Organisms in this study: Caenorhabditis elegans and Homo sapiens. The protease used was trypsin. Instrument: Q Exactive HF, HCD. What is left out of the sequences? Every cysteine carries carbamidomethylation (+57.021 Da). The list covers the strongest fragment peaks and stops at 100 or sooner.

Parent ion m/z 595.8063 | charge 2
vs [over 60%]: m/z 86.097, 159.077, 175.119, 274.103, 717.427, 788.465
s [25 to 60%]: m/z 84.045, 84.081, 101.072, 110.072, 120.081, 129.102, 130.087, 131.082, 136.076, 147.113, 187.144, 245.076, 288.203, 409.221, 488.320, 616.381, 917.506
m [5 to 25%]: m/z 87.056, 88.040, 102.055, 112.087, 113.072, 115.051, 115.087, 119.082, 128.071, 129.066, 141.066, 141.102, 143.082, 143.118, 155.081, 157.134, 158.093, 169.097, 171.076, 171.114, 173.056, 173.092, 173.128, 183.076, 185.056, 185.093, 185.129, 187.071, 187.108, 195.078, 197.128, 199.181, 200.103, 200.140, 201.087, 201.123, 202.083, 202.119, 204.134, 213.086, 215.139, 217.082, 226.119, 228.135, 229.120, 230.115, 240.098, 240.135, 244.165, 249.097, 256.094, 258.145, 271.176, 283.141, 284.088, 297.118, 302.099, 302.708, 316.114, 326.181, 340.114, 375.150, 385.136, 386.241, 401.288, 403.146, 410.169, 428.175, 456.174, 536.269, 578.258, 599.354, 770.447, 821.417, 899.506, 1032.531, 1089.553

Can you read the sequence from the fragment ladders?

The precursor has m/z 595.8063 and charge 2+, which gives a neutral mass of 1189.598 Da.

y ions read from the C-terminal end; the starting point is water plus a proton (19.018):
y1 175.119: +156.101 = R
y2 288.203: +113.084 = L/I
y3 401.288: +113.085 = L/I
y4 488.320: +87.032 = S
y5 616.381: +128.061 = Q
y6 717.427: +101.046 = T
y7 788.465: +71.038 = A
y8 917.506: +129.041 = E
y9 1032.531: +115.025 = D
y10 1089.553: +57.022 = G
What remains between the final y ion and the whole peptide (MH+)? 101.05 = T

The b ions, taken from the N-terminus, build up from a proton (1.007):
b2 159.077: +158.070 = perhaps A + S, or G + T (order unknown)
b3 274.103: +115.026 = D
b4 403.146: +129.043 = E

It matches TGDEATQSIIR, which is 1189.594 Da by calculation. The ladders do not distinguish L from I.

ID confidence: secure
Fragment ions: 175.119 -> y1; 288.203 -> y2; 401.288 -> y3; 488.320 -> y4; 616.381 -> y5; 717.427 -> y6; 788.465 -> y7; 917.506 -> y8; 1032.531 -> y9; 1089.553 -> y10; 159.077 -> b2; 274.103 -> b3; 403.146 -> b4; 158.093 -> y1-NH3; 271.176 -> y2-NH3; 599.354 -> y5-NH3; 770.447 -> y7-H2O; 899.506 -> y8-H2O; 141.066 -> b2-H2O; 256.094 -> b3-H2O; 385.136 -> b4-H2O; 456.174 -> b5-H2O; 131.082 -> a2; 375.150 -> a4; 155.081 -> internal-AT-H2O; 173.056 -> internal-GD; 173.092 -> internal-AT; 173.128 -> internal-SI-CO; 183.076 -> internal-EA-H2O; 201.087 -> internal-EA; 201.123 -> internal-SI; 202.119 -> internal-TQ-CO; 217.082 -> internal-DE-CO; 230.115 -> internal-TQ; 245.076 -> internal-DE; 284.088 -> internal-GDE-H2O; 302.099 -> internal-GDE; 316.114 -> internal-DEA; 84.045 -> imm E-H2O; 86.097 -> imm L/I; 88.040 -> imm D; 101.072 -> imm Q; 102.055 -> imm E; 112.087 -> imm R-NH3